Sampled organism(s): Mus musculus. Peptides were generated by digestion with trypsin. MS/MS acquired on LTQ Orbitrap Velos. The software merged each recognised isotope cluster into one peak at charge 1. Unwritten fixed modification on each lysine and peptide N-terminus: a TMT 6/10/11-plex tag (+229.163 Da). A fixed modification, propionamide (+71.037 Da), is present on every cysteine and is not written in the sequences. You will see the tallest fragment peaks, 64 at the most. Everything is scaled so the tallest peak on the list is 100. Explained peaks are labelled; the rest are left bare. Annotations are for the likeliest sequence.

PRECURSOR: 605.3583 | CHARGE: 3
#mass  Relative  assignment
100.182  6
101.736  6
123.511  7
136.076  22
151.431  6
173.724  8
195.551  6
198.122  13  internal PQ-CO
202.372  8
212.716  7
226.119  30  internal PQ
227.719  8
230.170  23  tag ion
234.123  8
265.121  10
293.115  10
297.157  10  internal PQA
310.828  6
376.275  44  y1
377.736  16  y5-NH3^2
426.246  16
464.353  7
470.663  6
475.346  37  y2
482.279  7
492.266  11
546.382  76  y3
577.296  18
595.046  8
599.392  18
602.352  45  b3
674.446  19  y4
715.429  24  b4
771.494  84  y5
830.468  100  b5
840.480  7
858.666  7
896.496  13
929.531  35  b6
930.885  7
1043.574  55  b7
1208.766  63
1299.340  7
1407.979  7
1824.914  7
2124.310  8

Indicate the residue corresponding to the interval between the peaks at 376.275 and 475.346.
The residue matching the gap of 99.071 is valine (V), residue mass 99.068.

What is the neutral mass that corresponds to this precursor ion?
1813.053 Da [(m/z − 1.00728) × 3].

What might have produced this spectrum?
VCVLDVNPQAVK, 99%

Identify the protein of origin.
MAGUK p55 subfamily member 2 (Mpp2, Q9WV34), residues 443 to 454.

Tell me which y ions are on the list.
y1, y2, y3, y4 and y5.

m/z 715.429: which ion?
The peak at m/z 715.429 belongs to b4, i.e. the first 4 residues (VCVL), charge 1+.

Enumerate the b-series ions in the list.
b3, b4, b5, b6 and b7.